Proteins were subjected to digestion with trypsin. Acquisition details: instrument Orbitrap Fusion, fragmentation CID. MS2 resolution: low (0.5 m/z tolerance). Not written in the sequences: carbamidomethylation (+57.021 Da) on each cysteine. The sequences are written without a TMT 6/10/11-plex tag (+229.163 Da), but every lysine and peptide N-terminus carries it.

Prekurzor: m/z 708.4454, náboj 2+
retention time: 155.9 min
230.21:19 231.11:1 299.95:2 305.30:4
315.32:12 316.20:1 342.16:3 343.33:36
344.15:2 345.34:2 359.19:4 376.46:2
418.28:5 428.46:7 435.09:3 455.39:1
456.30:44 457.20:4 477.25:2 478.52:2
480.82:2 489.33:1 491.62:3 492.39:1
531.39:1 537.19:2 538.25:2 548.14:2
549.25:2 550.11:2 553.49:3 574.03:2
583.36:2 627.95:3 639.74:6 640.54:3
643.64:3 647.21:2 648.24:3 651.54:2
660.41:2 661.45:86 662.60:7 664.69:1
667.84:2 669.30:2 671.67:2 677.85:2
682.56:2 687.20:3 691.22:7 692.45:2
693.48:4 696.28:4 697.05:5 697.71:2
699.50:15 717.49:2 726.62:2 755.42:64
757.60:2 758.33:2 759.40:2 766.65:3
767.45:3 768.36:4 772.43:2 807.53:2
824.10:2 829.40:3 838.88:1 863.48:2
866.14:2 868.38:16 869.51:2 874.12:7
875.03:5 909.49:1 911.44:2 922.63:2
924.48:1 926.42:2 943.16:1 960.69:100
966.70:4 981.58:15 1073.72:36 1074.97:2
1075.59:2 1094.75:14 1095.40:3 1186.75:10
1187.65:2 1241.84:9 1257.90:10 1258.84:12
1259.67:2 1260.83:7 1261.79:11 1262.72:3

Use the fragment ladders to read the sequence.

Charge 2+ and m/z 708.4454 put the neutral mass of the precursor at 1414.876 Da.

Reading from the C-terminal end, the y series starts at water plus a proton (19.018):
y(n) 661.45: +642.43 = unidentified residues
y(n) 863.48: +202.03 = a gap consistent with A + M, or D + S, or T + T
y(n) 960.69: +97.21 = P
y(n) 1073.72: +113.03 = L/I
The whole peptide (MH+) lies 342.16 above the last y ion, matching L/I with the terminal +229.16

In the b series, reading runs from the N-terminus and begins at a proton (1.007):
b1 343.33: +342.32 = L/I with the terminal +229.16
b2 456.30: +112.97 = L/I
b3 553.49: +97.19 = P
b5 755.42: +201.93 = a gap consistent with A + M, or D + S, or T + T
b6 868.38: +112.96 = L/I
b7 981.58: +113.20 = L/I
b8 1094.75: +113.17 = L/I
b9 1241.84: +147.09 = F
MH+ minus water minus the last b ion: 156.03 = R

So far the sequence reads LLP[201.93 Da]LLLFR, with masses in place of the unread parts. I and L are not distinguished.

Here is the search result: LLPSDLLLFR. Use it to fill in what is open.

Gap 201.93 -> SD (202.059)
Calculated mass 1414.875 Da; observed 1414.876 Da.

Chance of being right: 0.99
Peaks accounted for:
315.32,a1
343.33,b1
418.28,y3-NH3
428.46,a2
456.30,b2
457.20,b2 M+1
553.49,b3
661.45,y5
662.60,y5 M+1
699.50,p-H2O++
755.42,b5
863.48,y7
868.38,b6
869.51,b6 M+1
960.69,y8
981.58,b7
1073.72,y9
1094.75,b8
1241.84,b9